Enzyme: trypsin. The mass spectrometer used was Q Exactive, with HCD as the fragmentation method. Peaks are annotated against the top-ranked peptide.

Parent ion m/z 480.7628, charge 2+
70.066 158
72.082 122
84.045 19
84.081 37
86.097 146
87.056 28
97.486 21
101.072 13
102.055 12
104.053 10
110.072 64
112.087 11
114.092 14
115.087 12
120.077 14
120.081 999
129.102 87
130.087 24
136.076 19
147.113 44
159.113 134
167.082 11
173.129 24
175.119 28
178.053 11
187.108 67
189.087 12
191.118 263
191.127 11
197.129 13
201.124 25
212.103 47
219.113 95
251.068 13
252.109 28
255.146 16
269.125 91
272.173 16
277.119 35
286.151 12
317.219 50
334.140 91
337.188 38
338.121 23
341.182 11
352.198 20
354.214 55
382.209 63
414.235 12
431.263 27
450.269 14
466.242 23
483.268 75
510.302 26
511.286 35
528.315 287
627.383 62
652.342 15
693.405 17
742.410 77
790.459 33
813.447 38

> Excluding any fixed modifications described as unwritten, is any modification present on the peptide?
Nope.

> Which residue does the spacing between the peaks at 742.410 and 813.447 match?
Peak-to-peak difference 71.037; matches alanine (A), residue mass 71.037.

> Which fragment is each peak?
70.066 -> imm P; 72.082 -> imm V; 84.081 -> imm K-NH3; 86.097 -> imm L/I; 87.056 -> imm N; 120.081 -> imm F; 129.102 -> y1-H2O; 130.087 -> y1-NH3; 147.113 -> y1; 191.118 -> a2; 197.129 -> int. VP; 212.103 -> int. PN; 219.113 -> b2; 269.125 -> int. PNG; 317.219 -> y3; 334.140 -> b3; 382.209 -> int. PNGL; 414.235 -> y4-NH3; 431.263 -> y4; 511.286 -> y5-NH3; 528.315 -> y5; 627.383 -> y6; 742.410 -> y7; 813.447 -> y8

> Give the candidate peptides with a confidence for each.
FADVPNGLK [very high]